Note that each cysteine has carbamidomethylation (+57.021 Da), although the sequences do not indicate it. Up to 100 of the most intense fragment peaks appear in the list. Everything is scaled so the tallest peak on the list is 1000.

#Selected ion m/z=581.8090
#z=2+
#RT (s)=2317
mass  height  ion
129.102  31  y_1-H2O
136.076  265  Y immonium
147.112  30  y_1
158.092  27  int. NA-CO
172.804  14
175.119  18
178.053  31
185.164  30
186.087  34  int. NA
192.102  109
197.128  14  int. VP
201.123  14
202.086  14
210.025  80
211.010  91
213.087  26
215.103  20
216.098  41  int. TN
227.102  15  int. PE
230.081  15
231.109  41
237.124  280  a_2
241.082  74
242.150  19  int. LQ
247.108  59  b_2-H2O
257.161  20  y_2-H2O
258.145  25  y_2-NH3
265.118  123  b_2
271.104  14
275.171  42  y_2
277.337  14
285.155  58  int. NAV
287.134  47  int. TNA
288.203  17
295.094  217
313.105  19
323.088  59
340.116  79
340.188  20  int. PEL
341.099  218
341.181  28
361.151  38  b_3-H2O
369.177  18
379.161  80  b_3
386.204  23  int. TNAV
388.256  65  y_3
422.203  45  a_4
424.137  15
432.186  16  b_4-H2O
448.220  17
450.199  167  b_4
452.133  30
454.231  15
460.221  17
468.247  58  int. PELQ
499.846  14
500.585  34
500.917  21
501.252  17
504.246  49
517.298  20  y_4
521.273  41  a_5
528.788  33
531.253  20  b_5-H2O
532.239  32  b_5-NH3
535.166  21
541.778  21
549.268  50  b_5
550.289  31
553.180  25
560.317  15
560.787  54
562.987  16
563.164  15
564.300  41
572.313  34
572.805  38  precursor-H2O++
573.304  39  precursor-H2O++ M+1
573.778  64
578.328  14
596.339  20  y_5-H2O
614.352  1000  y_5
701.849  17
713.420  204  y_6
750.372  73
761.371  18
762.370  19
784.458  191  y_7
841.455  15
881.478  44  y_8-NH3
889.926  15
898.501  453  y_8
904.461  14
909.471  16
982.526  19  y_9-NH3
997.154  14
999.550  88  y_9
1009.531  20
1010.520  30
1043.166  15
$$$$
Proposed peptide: YTNAVPELQK
Posterior probability: 0.99
Elemental formula: C52H83N13O17
Theoretical neutral mass: 1161.6030 Da
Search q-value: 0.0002
Source protein: Large ribosomal subunit protein uL5 (rplE, Q3ZZL2)
Residues: 8-17
Species: Dehalococcoides mccartyi
Neutral mass: 1161.603 Da

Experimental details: Sample organism: Dehalococcoides mccartyi CBDB1. Recorded for this sample: strain: CBDB1; material: cells; medium: carbonate-buffered synthetic medium with acetate, hydrogen and 1,2,3-trichlorobenzene. Protein cleavage by trypsin.